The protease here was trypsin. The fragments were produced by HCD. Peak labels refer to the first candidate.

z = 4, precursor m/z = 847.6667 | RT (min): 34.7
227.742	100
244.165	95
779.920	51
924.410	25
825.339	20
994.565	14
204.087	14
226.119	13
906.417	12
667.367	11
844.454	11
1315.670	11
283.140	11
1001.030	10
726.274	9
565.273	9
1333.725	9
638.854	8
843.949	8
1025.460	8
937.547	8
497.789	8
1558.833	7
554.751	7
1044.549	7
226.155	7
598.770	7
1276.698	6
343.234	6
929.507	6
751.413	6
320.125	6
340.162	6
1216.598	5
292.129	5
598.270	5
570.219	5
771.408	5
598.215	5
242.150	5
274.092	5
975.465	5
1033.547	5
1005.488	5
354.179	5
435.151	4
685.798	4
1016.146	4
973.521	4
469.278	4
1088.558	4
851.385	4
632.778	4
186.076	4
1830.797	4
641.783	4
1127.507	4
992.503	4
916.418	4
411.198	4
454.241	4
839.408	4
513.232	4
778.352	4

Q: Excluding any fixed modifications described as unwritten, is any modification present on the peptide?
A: Modifications to report: none.

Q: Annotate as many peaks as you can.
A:
226.119 internal QP
226.155 y2-H2O
242.150 internal LQ
244.165 y2
283.140 internal PQG
292.129 a3
320.125 b3
340.162 internal QGPG
343.234 y3
354.179 internal QPQ
411.198 internal QPQG
435.151 b4
469.278 y8++
497.789 y9++
565.273 internal PQGPGQ
570.219 a5
598.215 b5
638.854 y12++
667.367 y13++
726.274 b6
771.408 y15-NH3++
779.920 y15++
825.339 b7
843.949 y16++
844.454 y16++ iso1
924.410 b8
937.547 y8
994.565 y9
1001.030 y20++
1025.460 b9
1044.549 y21++
1276.698 y12
1333.725 y13
1558.833 y15

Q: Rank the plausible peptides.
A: FGDDYQVVTTSSSGSGLQPQGPGQGPQQQLVPK
Confidence: firm

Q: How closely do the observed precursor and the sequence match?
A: Error in ppm: -0.1 (calculated m/z 847.6667).